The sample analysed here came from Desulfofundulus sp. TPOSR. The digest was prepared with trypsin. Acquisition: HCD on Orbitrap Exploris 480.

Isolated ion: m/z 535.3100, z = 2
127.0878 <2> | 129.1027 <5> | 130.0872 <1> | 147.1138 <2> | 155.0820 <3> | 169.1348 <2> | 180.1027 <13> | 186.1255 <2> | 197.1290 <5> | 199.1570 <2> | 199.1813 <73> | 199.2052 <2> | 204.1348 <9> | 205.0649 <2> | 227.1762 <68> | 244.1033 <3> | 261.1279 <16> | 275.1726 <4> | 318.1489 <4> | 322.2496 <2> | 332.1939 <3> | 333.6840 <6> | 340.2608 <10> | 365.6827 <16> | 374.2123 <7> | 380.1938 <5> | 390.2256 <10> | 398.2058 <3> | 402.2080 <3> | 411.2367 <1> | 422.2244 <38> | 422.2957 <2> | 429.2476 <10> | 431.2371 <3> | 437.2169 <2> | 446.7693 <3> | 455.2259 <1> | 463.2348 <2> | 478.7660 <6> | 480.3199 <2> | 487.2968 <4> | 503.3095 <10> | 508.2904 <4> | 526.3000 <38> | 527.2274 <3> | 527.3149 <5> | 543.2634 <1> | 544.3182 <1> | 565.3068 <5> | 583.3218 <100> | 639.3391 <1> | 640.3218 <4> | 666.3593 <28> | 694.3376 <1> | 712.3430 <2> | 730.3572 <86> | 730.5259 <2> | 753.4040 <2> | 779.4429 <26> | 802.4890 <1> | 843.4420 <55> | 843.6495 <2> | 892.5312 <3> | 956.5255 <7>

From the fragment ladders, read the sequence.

The uncharged mass of the precursor at m/z 535.3100 (2+) is 1068.605 Da.

The y ladder begins at 19.018 (water plus a proton) and is read from the C-terminus:
y1 147.1138: +128.0960 = K
y2 204.1348: +57.0210 = G
y3 275.1726: +71.0378 = A
y4 332.1939: +57.0213 = G
y5 429.2476: +97.0537 = P
y6 526.3000: +97.0524 = P
y7 583.3218: +57.0218 = G
y8 730.3572: +147.0354 = M(+15.99)
y9 843.4420: +113.0848 = L/I
y10 956.5255: +113.0835 = L/I
Spacing between the final y ion and MH+: 113.09 = L/I

b series, read from the N-terminus, beginning at a proton (1.007):
b2 227.1762: +226.1689 = tentatively L/I + L/I
b3 340.2608: +113.0846 = L/I
b4 487.2968: +147.0360 = M(+15.99)
b5 544.3182: +57.0214 = G

The matched peptide is LLIM(ox)GPPGAGK, calculated mass 1068.600 Da. The ladders do not distinguish L from I.

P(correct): 0.99
Ion assignments: 583.3218 is y(7)+; 730.3572 is y(8)+; 199.1813 is a(2)+; 227.1762 is b(2)+; 843.4420 is y(9)+; 526.3000 is y(6)+; 422.2244 is y(9)++; 666.3593 is y(8)-CH4SO+; 779.4429 is y(9)-CH4SO+; 261.1279 is internal IM(ox); 365.6827 is y(8)++; 503.3095 is prec-CH4SO++; 340.2608 is b(3)+; 390.2256 is y(9)-CH4SO++; 429.2476 is y(5)+; 204.1348 is y(2)+; 374.2123 is internal LIM(ox); 956.5255 is y(10)+; 333.6840 is y(8)-CH4SO++; 478.7660 is y(10)++; 380.1938 is internal PPGAG; 129.1027 is y(1)-H2O+; 318.1489 is internal IM(ox)G; 487.2968 is b(4)+; 275.1726 is y(3)+; 332.1939 is y(4)+; 446.7693 is y(10)-CH4SO++; 431.2371 is internal LIM(ox)G; 892.5312 is y(10)-CH4SO+; 155.0820 is internal GP; 186.1255 is y(2)-H2O+; 147.1138 is y(1)+; 322.2496 is b(3)-H2O+; 480.3199 is b(5)-CH4SO+; 205.0649 is internal M(ox)G; 127.0878 is internal GP-CO; 130.0872 is y(1)-NH3+; 544.3182 is b(5)+; 802.4890 is b(9)-CH4SO+